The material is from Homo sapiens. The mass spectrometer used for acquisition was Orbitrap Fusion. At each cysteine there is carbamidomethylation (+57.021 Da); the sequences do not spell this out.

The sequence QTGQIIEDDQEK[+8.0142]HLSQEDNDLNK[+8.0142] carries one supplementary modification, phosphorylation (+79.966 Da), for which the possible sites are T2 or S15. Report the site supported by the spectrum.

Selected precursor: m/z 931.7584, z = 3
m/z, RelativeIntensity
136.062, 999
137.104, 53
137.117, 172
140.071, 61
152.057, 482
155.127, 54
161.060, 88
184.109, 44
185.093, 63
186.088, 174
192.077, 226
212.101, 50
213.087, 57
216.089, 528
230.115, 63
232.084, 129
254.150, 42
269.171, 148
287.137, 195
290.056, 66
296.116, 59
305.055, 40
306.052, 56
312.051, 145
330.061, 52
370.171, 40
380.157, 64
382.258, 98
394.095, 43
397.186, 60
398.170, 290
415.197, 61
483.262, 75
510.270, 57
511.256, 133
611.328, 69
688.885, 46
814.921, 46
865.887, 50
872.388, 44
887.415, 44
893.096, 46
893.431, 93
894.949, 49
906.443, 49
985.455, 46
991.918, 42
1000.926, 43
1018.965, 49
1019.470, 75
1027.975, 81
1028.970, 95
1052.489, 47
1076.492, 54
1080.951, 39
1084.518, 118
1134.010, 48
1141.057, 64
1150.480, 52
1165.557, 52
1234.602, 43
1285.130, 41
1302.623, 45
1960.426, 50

When tested against b2 at 230.115, b3 at 287.137 and b4 at 415.197, the placement at S15 holds and the placement at T2 does not. The site is S15: QTGQIIEDDQEK[+8.0142]HLS[+79.9663]QEDNDLNK[+8.0142].

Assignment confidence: 99%
Peak assignments: {"y1-H2O": 137.117, "y1": 155.127, "b2-H2O": 212.101, "b2-NH3": 213.087, "b2": 230.115, "y2": 269.171, "b3": 287.137, "y3": 382.258, "b4-H2O": 397.186, "b4-NH3": 398.170, "b4": 415.197, "b5-H2O": 510.270, "b5-NH3": 511.256, "y5": 611.328, "y17-H3PO4++": 1027.975, "y9-H3PO4": 1052.489, "y18-H3PO4++": 1084.518, "y19-H3PO4++": 1141.057, "y10-H3PO4": 1165.557, "y11-H3PO4": 1302.623}